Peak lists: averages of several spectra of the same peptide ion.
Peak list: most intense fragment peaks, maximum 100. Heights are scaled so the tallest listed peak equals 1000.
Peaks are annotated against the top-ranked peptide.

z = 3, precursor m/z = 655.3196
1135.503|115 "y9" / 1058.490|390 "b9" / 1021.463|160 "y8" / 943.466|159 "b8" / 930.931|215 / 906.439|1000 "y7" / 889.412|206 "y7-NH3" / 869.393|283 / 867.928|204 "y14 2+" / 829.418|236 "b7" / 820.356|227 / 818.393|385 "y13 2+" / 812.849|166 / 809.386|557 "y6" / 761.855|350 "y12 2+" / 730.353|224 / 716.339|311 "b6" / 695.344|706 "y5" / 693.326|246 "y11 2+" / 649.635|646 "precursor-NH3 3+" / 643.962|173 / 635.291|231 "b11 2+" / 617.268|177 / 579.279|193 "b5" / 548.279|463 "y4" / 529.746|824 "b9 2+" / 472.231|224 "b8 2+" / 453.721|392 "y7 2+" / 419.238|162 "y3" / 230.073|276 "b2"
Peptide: DNVLHHLNDPNFEMIR
How sure: secure, 99%
PTMs: none; Chemical formula: C85H130N26O26S; Cleavages seen: 12 of 15; Order not fixed by the main ion series: D1-N2, M14-R16

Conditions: Taxon: Zea mays. Fragmentation technique: CID.